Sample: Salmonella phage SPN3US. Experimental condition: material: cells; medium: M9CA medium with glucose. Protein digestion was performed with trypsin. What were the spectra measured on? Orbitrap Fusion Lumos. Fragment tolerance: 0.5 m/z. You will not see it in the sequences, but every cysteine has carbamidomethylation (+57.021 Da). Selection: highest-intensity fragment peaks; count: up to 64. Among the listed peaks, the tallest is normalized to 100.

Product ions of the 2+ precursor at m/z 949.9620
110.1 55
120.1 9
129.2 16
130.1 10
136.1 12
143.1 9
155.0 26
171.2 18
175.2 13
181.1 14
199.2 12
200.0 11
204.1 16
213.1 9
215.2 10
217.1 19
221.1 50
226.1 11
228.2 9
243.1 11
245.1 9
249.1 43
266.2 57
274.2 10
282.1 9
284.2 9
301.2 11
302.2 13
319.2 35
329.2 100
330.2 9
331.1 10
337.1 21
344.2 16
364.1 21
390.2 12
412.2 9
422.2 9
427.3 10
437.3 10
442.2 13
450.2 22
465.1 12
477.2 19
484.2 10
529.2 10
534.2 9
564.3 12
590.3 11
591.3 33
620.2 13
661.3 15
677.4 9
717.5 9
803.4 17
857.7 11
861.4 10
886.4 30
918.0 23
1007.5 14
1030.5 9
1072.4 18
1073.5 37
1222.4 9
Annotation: y1 +R = 175.2, y3 +GP = 329.2, y5 +FD = 591.3, y7 +PD = 803.4, y9 +GF = 1007.5, b2 +HQ = 266.2, b3 +A = 337.1, b4 +I = 450.2, b5 +N = 564.3, b6 +L = 677.4, b2-NH3 = 249.1, b3-H2O = 319.2, a4 = 422.2, F immonium = 120.1
Call: HQAINLSQGFPDFDGPR
Match confidence: 99%
Not ruled out: none close
PTMs: none
Calculated mass: 1897.9071 Da
Mass error: +1.2 ppm
Matched intensity: 35%
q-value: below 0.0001
Residues the ladder does not order: H1-Q2, S7-Q8, G9-F10, P11-D12, F13-D14, G15-P16